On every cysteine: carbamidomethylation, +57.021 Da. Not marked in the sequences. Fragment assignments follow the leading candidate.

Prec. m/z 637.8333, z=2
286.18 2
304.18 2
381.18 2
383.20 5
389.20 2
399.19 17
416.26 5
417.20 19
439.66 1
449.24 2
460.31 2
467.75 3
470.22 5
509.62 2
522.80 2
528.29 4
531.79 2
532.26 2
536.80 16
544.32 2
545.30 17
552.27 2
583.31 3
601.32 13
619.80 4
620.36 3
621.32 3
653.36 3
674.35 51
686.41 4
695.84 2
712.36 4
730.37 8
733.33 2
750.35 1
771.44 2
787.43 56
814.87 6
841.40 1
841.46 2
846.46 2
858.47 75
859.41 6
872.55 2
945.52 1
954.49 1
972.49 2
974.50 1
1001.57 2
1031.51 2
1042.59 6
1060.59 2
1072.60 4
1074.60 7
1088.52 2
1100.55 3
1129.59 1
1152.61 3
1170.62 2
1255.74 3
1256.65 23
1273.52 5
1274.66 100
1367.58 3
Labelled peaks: 416.26 y3 +LQR; 545.30 y4 +E; 674.35 y5 +E; 787.43 y6 +L; 858.47 y7 +A; 1072.60 y8 +K[hydroxyisobutyryl]; 536.80 y8(2+); 417.20 b3 +DSK[hydroxyisobutyryl]; 601.32 b5 +AL; 730.37 b6 +E; 859.41 b7 +E; 972.49 b8 +L; 1100.55 b9 +Q; 528.29 y8-17(2+); 399.19 b3-18; 470.22 b4-18; 583.31 b5-18; 712.36 b6-18; 841.40 b7-18; 954.49 b8-18; 389.20 a3; 1274.66 precursor; 286.18 internal-K[hydroxyisobutyryl]A
ID: DSK[hydroxyisobutyryl]ALEELQR
Reliability: probable, 90%
Mods: hydroxyisobutyrylation on K3 | Chemical formula: C53H91N15O21 | Precursor mass error: +0.5 ppm | Share of listed intensity explained: 77% | Bond coverage: 8 of 9 | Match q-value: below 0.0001 | Species: Mus musculus | Neutral mass: 1273.652 Da | Stretches of unproven order: D1-S2

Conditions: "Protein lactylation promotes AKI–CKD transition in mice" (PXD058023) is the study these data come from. The sample under study is from Mus musculus. Sample details: material: kidney. The digestion used trypsin. Mass spectrometer used: timsTOF Pro. The peak lists were processed by MaxQuant, which moves fragments of known charge to their 1+ m/z.